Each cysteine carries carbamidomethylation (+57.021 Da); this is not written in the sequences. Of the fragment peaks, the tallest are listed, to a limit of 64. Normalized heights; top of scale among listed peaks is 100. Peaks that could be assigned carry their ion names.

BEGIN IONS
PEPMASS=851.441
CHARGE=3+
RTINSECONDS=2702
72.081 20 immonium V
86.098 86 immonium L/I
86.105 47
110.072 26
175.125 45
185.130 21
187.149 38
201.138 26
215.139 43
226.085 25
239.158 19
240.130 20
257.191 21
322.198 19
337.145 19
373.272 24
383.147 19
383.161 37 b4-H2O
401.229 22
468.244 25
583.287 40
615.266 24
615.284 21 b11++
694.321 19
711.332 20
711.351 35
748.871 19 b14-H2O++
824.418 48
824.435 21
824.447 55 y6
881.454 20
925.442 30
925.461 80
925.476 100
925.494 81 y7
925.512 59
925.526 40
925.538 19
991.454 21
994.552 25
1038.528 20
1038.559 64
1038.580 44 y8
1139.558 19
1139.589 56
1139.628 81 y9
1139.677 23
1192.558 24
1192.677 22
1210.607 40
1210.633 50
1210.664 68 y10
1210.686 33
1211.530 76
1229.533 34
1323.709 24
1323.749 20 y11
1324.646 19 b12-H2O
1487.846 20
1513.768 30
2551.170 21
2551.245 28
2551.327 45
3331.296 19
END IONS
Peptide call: EGVDIKDENQTLATITLQNFFR [90%]
Modified residues: none
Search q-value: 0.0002
Protein: Protein translocase subunit SecA (secA, A0A423UU41)

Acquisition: Source species: Streptomyces globisporus. The protease here was trypsin. Recorded on TripleTOF 5600.